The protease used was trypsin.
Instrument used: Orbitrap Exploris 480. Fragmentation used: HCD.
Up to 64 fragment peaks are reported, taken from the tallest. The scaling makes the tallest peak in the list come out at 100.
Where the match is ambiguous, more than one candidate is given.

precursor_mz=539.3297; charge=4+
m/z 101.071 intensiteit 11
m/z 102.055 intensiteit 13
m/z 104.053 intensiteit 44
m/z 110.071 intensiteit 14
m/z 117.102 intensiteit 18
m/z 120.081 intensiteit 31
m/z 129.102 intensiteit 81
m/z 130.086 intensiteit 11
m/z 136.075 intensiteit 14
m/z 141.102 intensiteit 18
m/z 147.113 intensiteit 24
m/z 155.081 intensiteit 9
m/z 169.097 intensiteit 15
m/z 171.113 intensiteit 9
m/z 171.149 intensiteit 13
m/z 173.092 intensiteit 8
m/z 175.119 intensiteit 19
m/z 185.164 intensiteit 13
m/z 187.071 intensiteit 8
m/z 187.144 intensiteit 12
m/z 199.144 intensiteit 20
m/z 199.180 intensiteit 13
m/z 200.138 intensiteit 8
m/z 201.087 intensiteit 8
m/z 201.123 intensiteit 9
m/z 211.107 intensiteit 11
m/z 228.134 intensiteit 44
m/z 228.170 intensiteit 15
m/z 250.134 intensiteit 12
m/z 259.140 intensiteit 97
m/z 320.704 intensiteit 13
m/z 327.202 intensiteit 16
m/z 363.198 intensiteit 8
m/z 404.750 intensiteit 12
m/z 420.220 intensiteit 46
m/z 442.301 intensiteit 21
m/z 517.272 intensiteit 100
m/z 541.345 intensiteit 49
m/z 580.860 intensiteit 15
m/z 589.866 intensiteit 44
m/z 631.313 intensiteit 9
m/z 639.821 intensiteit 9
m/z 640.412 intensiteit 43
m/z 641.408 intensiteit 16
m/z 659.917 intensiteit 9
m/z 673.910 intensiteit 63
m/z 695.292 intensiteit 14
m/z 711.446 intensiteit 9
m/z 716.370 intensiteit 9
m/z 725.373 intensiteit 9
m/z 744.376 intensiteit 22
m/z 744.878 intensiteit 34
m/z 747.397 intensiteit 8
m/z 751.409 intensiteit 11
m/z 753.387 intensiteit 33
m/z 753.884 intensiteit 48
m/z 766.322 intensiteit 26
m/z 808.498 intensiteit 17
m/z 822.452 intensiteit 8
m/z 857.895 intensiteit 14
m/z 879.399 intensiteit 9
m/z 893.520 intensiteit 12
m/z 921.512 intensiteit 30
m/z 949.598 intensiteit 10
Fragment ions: y1-H2O+ = 129.102, y1-NH3+ = 130.086, y1+ = 147.113, a2+ = 171.149, b2+ = 199.144, y2-H2O+ = 228.170, y6++ = 320.704, y8++ = 404.750, y4+ = 442.301, b11-H2O++ = 580.860, b11++ = 589.866, b13++ = 673.910, y8+ = 808.498
ID: VVVKPVTRPTTPAPAPTPVVK
Confidence: 90%
Formula: C100H172N26O26
Calculated monoisotopic mass: 2153.2936 Da
Share of listed intensity explained: 25%
Bonds covered: 6 of 20
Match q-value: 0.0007
Organism: Bacteroides intestinalis
Neutral mass: 2153.290 Da